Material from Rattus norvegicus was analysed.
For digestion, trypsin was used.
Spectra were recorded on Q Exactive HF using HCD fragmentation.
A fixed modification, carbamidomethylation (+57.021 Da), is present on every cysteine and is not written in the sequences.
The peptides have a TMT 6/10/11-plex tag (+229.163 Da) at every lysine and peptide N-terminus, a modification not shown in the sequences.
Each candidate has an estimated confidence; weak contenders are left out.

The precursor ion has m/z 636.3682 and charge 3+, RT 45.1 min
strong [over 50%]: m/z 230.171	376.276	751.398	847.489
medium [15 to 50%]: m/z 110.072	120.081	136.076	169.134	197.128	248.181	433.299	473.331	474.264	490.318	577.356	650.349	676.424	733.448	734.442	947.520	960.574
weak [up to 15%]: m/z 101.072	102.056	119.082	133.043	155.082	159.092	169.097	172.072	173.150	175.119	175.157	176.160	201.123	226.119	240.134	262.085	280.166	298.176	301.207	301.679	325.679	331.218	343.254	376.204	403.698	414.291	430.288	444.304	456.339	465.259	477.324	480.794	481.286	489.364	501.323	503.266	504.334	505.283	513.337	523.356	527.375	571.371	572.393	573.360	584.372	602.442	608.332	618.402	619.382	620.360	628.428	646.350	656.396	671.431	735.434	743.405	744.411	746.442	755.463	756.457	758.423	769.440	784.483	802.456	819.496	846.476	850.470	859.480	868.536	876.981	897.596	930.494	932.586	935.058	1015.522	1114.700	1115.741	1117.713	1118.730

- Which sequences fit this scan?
  #1 TVFVGNLPVTCNK (0.99)

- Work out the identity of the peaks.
  376.276	y1
490.318	y2
650.349	y3
325.679	y3²⁺
751.398	y4
376.204	y4²⁺
850.470	y5
947.520	y6
474.264	y6²⁺
331.218	b1
430.288	b2
577.356	b3
676.424	b4
733.448	b5
847.489	b6
960.574	b7
930.494	y6-NH3
465.259	y6-H2O²⁺
819.496	a6
169.134	PV-CO internal
172.072	GN internal
197.128	PV internal
201.123	VT internal
262.085	TC internal
280.166	PVT-H2O internal
298.176	PVT internal
120.081	imm. F
133.043	imm. C(cam)
230.171	whole tag

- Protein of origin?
  RNA-binding protein 34 (Rbm34, Q5M9F1), residues 184 to 196 (shared; other genes: 1).

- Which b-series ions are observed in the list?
  b1, b2, b3, b4, b5, b6 and b7.

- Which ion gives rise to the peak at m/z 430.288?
  For m/z 430.288, the assignment is b2: the first 2 residues (TV), charge 1+.